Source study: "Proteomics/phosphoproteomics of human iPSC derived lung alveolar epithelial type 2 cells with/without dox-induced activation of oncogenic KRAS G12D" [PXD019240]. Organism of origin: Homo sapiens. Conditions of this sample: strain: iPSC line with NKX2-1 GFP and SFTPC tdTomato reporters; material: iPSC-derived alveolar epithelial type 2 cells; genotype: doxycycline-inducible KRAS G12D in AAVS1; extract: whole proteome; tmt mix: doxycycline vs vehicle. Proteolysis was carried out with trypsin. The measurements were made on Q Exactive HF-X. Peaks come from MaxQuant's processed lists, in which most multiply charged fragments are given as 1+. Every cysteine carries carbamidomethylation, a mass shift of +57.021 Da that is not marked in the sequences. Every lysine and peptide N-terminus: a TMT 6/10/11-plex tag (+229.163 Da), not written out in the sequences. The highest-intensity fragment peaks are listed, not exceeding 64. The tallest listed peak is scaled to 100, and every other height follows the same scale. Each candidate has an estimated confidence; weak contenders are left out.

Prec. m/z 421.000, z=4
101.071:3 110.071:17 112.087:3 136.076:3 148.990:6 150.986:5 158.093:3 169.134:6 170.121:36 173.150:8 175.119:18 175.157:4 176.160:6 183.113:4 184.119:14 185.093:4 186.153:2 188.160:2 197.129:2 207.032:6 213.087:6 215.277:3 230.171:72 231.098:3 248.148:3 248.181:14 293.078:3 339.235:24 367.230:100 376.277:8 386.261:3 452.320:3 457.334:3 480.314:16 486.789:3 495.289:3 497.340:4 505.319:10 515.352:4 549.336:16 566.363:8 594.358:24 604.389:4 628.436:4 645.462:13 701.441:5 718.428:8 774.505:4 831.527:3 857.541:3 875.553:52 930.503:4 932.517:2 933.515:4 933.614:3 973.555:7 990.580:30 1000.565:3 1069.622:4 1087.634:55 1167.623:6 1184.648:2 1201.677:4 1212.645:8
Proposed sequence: HLNPDTELKR
Conf.: confident
Molecular formula: C68[13C]8H127N19[15N]2O21
Explained intensity: 71%
Bond coverage: 8 of 9
Organism: Homo sapiens
Residues the ladder does not order: L8-K9
Marked peaks: 110.071 = immonium H | 112.087 = immonium R-NH3 | 158.093 = y1-NH3 | 175.119 = y1 | 184.119 = b1^2 | 185.093 = int. PD-CO | 213.087 = int. PD | 230.171 = intact tag | 231.098 = int. TE | 339.235 = a1 | 367.230 = b1 | 452.320 = a2 | 480.314 = b2 | 486.789 = y6-H2O^2 | 515.352 = y2-NH3 | 566.363 = a3 | 594.358 = b3 | 628.436 = y3-NH3 | 645.462 = y3 | 701.441 = int. TELK | 774.505 = y4 | 857.541 = y5-H2O | 875.553 = y5 | 973.555 = y6-NH3 | 990.580 = y6 | 1069.622 = y7-H2O | 1087.634 = y7 | 1184.648 = y8-NH3 | 1201.677 = y8